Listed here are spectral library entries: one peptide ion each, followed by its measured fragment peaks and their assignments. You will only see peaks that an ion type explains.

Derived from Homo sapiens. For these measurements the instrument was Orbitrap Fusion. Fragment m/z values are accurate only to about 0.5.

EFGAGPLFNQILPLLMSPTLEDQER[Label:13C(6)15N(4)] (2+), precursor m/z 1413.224
185.08	19	y1
259.07	10	b2-H2O
314.13	10	y2
387.09	14	b4-H2O
442.23	39	y3
443.18	14	y3 iso1
444.25	19	b5-H2O
541.22	11	b6-H2O
557.30	21	y4
654.29	24	b7-H2O
655.34	13	b7-H2O iso1
672.25	10	b7
801.35	11	b8-H2O
915.48	24	b9-H2O
997.44	38	y8
998.46	26	y8 iso1
1044.46	16	b10-NH3
1045.42	12	b10-NH3 iso1
1084.44	38	y9
1157.47	11	b11-NH3
1215.48	29	y10
1275.11	35	y23++
1328.58	30	y11
1329.56	22	y11 iso1
1538.72	100	y13
1651.76	31	y14
Confidence in the match: 0.99

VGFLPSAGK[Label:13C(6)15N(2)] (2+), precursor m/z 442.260
120.12	91	imm F
129.14	13	a2
137.13	19	y1-H2O
155.12	12	y1
157.04	16	b2
194.14	5	y2-H2O
212.15	15	y2
283.14	25	y3
304.13	11	b3
352.16	7	y4-H2O
370.20	19	y4
449.26	12	y5-H2O
467.23	100	y5
468.23	15	y5 iso1
562.28	3	y6-H2O
580.35	16	y6
581.27	4	y6 iso1
727.37	5	y7
784.39	18	y8
785.34	7	y8 iso1
Confidence in the match: 0.99